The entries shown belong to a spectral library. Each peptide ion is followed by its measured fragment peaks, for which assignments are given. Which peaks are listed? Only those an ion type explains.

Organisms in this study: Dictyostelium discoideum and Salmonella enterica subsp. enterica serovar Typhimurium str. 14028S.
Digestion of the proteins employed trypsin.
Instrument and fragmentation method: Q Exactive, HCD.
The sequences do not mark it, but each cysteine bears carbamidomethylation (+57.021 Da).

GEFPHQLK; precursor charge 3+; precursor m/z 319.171
102.055 18 Imm-E
110.071 10 Imm-H
120.081 100 Imm-F
129.102 22 y1-H2O
130.086 16 y1-NH3
147.112 19 y1
159.076 45 a2
187.071 17 b2
217.133 6 int FP-CO
235.119 23 int PH
242.150 2 int QL
245.128 6 int FP
260.198 3 y2
263.160 34 y4^2+
266.125 16 int HQ
303.176 3 y5-NH3^2+
311.686 79 y5^2+
363.176 11 int PHQ
370.244 9 y3-H2O
371.227 10 y3-NH3
379.209 6 int HQL
382.187 2 int FPH
385.220 6 y6^2+
388.254 9 y3
440.735 3 y7-H2O^2+
476.261 6 int PHQL
507.301 3 y4-H2O
525.313 37 y4
622.365 23 y5
Confidence: 99%